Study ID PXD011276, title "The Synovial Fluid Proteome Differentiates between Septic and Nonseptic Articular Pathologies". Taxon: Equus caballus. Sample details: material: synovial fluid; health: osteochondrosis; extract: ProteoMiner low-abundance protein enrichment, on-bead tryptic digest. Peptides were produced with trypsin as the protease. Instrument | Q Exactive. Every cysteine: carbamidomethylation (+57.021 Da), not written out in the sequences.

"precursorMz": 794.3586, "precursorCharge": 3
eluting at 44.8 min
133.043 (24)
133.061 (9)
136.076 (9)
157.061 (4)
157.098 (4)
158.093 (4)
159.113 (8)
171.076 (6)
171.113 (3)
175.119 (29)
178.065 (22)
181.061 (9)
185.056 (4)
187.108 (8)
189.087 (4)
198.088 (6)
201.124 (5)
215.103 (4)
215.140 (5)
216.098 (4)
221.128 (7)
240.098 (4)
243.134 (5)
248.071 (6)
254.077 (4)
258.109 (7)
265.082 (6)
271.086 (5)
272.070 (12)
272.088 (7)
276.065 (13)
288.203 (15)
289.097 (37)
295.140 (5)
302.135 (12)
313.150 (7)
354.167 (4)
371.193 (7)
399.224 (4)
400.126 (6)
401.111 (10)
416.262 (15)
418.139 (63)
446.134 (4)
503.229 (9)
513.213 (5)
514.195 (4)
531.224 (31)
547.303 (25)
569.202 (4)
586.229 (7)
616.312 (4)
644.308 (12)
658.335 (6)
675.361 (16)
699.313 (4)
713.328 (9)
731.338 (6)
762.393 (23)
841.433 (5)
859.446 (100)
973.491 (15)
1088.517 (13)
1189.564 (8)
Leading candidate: CQEILSVDCSTN[+0.9840]NPSQMQLR
Estimated confidence: very high
Modifications: deamidation on N12
Elemental formula: C94H157N29O37S3
Matched intensity: 84%
Bonds covered: 15 of 19
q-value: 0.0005
Order not fixed by the main ion series: C1-Q2, V7-S10
Explained peaks:
* 133.043 = a1
* 158.093 = y1-NH3
* 159.113 = internal-SV-CO
* 171.076 = internal-ST-H2O
* 175.119 = y1
* 187.108 = internal-SV
* 189.087 = internal-ST
* 198.088 = internal-SQ-H2O
* 201.124 = internal-LS
* 215.103 = internal-VD
* 215.140 = internal-EI-CO
* 216.098 = internal-SQ
* 240.098 = internal-QE-H2O
* 243.134 = internal-EI
* 248.071 = internal-CS
* 258.109 = internal-QE
* 271.086 = b2-H2O
* 272.070 = b2-NH3
* 276.065 = internal-DC
* 288.203 = y2
* 289.097 = b2
* 295.140 = internal-PSQ-H2O
* 302.135 = internal-SVD
* 313.150 = internal-PSQ
* 371.193 = internal-QEI
* 400.126 = b3-H2O
* 401.111 = b3-NH3
* 416.262 = y3
* 418.139 = b3
* 503.229 = a4
* 513.213 = b4-H2O
* 514.195 = b4-NH3
* 531.224 = b4
* 547.303 = y4
* 616.312 = a5
* 644.308 = b5
* 658.335 = y5-NH3
* 675.361 = y5
* 713.328 = b6-H2O
* 731.338 = b6
* 762.393 = y6
* 841.433 = y7-H2O
* 859.446 = y7
* 973.491 = y8
* 1088.517 = y9
* 1189.564 = y10